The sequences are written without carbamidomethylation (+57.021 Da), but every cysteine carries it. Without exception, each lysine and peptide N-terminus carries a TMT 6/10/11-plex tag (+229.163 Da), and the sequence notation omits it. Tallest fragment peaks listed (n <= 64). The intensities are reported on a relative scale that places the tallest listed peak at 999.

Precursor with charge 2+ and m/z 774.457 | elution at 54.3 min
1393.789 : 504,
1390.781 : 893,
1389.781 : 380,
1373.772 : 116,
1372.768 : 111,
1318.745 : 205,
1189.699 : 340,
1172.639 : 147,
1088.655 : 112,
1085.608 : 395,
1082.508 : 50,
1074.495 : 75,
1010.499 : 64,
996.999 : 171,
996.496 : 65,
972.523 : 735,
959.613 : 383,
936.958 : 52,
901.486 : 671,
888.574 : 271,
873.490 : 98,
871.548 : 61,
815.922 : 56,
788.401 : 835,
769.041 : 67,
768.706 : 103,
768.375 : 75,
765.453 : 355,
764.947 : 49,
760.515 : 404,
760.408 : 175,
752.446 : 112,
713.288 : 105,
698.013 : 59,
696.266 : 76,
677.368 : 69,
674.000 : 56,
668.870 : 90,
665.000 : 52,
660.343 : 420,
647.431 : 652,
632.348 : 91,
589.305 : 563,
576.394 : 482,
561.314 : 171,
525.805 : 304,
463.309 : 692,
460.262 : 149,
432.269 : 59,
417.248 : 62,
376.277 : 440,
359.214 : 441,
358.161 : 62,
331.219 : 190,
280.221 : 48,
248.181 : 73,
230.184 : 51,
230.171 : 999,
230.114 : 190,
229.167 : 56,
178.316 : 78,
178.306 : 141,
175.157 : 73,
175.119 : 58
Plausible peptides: {"ETEAQLALSK": "99%"}
Modifications: only the fixed ones; Elemental formula: C62[13C]8H120N14[15N]2O22; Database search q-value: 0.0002; Measured neutral mass: 1546.899 Da; Residues whose order the peaks leave open: none
Labelled peaks: 376.277 y1; 463.309 y2; 576.394 y3; 647.431 y4; 760.515 y5; 888.574 y6; 959.613 y7; 1088.655 y8; 1189.699 y9; 359.214 b1; 460.262 b2; 589.305 b3; 660.343 b4; 788.401 b5; 901.486 b6; 972.523 b7; 1085.608 b8; 1172.639 b9; 871.548 y6-NH3; 331.219 a1; 432.269 a2; 561.314 a3; 632.348 a4; 760.408 a5; 873.490 a6; 765.453 p-H2O++; 230.171 tag ion

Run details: Source organism: Arabidopsis thaliana. Conditions of this sample: strain: Col-4; material: seedlings; genotype: wild type; medium: half-strength Murashige and Skoog, 1% sucrose, agar; fraction: 5. The sample was digested using trypsin. Precursors were fragmented using HCD; instrument: Orbitrap Fusion Lumos.